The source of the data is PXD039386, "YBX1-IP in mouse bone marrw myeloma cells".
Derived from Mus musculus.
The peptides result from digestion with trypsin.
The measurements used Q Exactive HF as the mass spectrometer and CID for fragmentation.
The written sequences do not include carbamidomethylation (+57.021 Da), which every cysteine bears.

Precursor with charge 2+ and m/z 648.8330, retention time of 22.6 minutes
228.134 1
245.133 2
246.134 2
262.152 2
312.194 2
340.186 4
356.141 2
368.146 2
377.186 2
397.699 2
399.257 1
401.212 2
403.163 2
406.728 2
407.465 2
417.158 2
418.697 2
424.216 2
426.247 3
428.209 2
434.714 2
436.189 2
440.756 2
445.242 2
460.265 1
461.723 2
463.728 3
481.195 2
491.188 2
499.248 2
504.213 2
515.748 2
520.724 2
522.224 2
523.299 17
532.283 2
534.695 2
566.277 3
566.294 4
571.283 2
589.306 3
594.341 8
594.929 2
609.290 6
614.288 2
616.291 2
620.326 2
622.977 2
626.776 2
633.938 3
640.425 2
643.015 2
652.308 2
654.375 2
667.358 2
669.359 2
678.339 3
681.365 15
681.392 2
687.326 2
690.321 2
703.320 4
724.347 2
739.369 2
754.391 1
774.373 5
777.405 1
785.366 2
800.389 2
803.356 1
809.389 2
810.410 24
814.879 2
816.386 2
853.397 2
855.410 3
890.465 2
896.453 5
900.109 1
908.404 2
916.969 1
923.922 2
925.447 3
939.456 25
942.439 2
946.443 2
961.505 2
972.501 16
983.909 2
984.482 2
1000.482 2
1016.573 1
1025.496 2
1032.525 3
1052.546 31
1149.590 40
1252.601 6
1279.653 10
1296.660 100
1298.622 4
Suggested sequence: FPLEESAPPGPR (confidence 0.99)
Formula: C59H89N15O18 | Calculated monoisotopic mass: 1295.6510 Da | Matched intensity: 60% | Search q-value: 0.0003 | Organism: Mus musculus | Order not shown by the fragments: P9-G10, P11-R12
Annotation:
426.247: y4
523.299: y5 +P
594.341: y6 +A
681.365: y7 +S
810.410: y8 +E
939.456: y9 +E
1052.546: y10 +L
1149.590: y11 +P
616.291: b5
703.320: b6 +S
774.373: b7 +A
1025.496: b10 +PPG
461.723: y9-NH3(2+)
566.294: y11-H2O(2+)
853.397: b8-H2O
1296.660: parent
340.186: int PLE